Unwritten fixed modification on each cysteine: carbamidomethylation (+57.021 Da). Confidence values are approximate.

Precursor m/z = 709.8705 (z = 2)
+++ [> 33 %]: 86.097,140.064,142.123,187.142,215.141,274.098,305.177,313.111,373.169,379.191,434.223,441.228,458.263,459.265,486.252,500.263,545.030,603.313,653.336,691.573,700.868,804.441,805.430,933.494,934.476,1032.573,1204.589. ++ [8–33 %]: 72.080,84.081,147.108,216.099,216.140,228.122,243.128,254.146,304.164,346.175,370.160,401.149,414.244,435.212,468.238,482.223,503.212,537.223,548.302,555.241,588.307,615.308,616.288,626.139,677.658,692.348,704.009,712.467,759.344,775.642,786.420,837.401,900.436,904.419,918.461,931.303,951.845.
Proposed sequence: LTGDVEGSLIEGTK
Chance of being right: 0.99
Modifications: none
Chemical formula: C60H103N15O24
Theoretical neutral mass: 1417.7300 Da
Precursor mass error: -2.5 ppm
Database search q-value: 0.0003
Protein's organism: Haloferax mediterranei
Precursor neutral mass: 1417.726 Da
Order taken from the database: G3-D4, G7-S8, G12-K14
Peaks accounted for: imm. V (72.080); imm. K-NH3 (84.081); imm. L/I (86.097); a2 (187.142); b2 (215.141); b3-H2O (254.146); y3 (305.177); int(TGDV) (373.169); y4 (434.223); a5 (458.263); b5-H2O (468.238); b5 (486.252); b6 (615.308); y13(2+) (653.336); p-H2O(2+) (700.868); b8 (759.344); y8-H2O (786.420); y8 (804.441); y9 (933.494); y10 (1032.573); y12 (1204.589)

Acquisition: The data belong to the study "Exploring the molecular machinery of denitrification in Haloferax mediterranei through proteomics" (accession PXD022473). The biological source of the sample is Haloferax mediterranei ATCC 33500. Sample details: strain: R-4 (ATCC 33500); material: membrane fraction (detergent micelles); genotype: wild type; treatment: anaerobic with 50 mM nitrate (denitrifying); time: 6 days anaerobic incubation; medium: 20% salt water with 0.5% yeast extract; extract: Triton X-100 solubilised membrane proteins; method: reversed-phase peptide LC, positive ESI QTOF, Auto MS/MS. The protein sample was treated with trypsin for digestion. The fragments were produced by CID.